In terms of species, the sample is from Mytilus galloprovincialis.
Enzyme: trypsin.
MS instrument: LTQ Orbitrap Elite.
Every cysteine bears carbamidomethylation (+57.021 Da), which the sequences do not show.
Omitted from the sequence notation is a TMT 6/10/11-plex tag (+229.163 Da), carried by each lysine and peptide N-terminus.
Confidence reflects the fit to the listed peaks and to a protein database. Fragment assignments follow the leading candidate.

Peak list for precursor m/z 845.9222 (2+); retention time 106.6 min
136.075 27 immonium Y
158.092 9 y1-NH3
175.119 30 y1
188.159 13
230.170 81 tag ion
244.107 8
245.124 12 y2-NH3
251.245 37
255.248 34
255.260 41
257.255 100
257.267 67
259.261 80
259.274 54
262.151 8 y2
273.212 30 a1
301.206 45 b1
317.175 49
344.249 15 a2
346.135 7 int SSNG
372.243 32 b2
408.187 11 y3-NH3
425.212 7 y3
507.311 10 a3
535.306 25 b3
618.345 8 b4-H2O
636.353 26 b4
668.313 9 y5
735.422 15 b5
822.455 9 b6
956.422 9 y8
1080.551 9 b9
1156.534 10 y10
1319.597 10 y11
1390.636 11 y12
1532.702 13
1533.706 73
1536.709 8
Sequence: AAYTVSSNGWYSR (confidence 99%)
Modified residues: only the fixed ones
Molecular formula: C73[13C]4H112N19[15N]O23
Precursor error: -0.9 ppm
Share of listed intensity explained: 45%
Bond coverage: 11 of 12